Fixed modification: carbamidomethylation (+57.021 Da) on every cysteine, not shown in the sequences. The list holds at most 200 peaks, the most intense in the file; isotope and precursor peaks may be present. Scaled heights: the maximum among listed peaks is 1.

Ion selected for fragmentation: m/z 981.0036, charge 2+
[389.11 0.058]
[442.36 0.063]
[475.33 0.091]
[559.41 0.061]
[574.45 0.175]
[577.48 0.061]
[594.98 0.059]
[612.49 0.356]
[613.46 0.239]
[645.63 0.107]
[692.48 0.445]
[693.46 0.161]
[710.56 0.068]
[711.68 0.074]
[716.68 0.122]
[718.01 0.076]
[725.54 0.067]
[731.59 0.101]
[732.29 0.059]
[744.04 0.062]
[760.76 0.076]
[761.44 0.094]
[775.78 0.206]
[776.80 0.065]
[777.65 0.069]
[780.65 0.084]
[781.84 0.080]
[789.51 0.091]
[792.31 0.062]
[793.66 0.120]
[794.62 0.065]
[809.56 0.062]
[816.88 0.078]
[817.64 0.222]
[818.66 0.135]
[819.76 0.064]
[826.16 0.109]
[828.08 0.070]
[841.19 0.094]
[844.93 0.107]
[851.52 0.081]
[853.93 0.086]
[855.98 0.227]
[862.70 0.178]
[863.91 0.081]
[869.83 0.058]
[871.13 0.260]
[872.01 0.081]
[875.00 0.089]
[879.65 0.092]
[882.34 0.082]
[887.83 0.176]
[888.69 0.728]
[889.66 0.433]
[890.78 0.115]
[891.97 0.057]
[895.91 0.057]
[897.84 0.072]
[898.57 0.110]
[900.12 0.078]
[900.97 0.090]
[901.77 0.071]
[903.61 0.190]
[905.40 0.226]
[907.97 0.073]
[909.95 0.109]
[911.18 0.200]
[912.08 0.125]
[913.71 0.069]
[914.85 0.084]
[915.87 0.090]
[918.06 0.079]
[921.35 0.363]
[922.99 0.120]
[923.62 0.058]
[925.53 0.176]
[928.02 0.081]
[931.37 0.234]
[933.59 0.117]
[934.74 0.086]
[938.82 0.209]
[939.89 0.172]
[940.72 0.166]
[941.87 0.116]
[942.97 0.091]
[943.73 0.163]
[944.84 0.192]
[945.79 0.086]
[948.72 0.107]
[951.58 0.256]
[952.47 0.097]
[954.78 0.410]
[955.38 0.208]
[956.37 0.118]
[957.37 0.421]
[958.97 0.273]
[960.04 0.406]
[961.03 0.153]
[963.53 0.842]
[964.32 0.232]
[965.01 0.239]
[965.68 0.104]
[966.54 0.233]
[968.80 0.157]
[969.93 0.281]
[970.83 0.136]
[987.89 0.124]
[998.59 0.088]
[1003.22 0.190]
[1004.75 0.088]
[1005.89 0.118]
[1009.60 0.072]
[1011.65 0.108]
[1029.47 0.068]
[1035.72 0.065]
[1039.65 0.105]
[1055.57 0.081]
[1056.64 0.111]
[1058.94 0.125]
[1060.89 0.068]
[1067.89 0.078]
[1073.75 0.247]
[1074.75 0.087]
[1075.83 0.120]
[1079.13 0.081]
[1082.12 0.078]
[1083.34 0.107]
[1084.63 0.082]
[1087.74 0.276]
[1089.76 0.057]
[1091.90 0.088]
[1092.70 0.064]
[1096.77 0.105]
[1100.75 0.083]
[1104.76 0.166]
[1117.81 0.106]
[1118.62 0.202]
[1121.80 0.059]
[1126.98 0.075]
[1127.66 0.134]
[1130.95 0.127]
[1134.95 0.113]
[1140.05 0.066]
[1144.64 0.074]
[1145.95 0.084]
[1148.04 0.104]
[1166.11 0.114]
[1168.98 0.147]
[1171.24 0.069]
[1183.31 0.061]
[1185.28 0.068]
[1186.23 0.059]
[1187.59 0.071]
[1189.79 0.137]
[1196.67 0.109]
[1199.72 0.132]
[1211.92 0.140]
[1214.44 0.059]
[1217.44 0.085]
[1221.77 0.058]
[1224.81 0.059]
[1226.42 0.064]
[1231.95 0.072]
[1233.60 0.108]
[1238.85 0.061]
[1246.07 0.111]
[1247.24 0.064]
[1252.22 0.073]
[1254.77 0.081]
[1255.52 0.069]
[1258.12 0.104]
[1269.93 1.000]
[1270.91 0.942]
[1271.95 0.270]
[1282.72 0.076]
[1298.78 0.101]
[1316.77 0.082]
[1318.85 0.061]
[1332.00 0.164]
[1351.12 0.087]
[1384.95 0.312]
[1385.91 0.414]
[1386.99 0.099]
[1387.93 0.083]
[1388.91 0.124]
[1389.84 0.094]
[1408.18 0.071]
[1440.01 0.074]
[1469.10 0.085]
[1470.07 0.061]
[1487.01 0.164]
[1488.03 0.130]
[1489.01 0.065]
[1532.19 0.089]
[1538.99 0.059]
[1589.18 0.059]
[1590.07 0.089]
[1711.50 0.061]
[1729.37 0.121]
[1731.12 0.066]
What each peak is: 475.33 [y4]; 559.41 [b6-18]; 574.45 [y5]; 577.48 [b6]; 645.63 [y6]; 692.48 [b7]; 693.46 [b7 isotope]; 716.68 [y7]; 789.51 [b8]; 817.64 [y8]; 818.66 [y8 isotope]; 888.69 [y9]; 889.66 [y9 isotope]; 903.61 [b9]; 987.89 [y10]; 1056.64 [b11-17]; 1058.94 [y11]; 1073.75 [b11]; 1074.75 [b11 isotope]; 1127.66 [b12-17]; 1144.64 [b12]; 1269.93 [y13]; 1270.91 [y13 isotope]; 1298.78 [b14-18]; 1316.77 [b14]; 1384.95 [y14]
Likeliest peptide: VSEGGFDPNAVATAAVLQSK [confident]
Modifications: none | Theoretical neutral mass: 1959.9902 Da | Error: +1.3 ppm | Share of listed intensity explained: 23% | Bonds covered: 11 of 19 | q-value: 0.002

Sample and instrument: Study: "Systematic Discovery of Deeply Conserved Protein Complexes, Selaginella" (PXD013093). The sample material stems from Selaginella moellendorffii. The sample: run type: fraction series; material: green tissue; extract: native protein extract, size exclusion chromatography; fraction: SEC fraction 30. The protease here was trypsin. The mass spectrometer used for acquisition was Orbitrap Fusion Lumos. Fragments were measured at unit resolution, so match them within 0.5 m/z.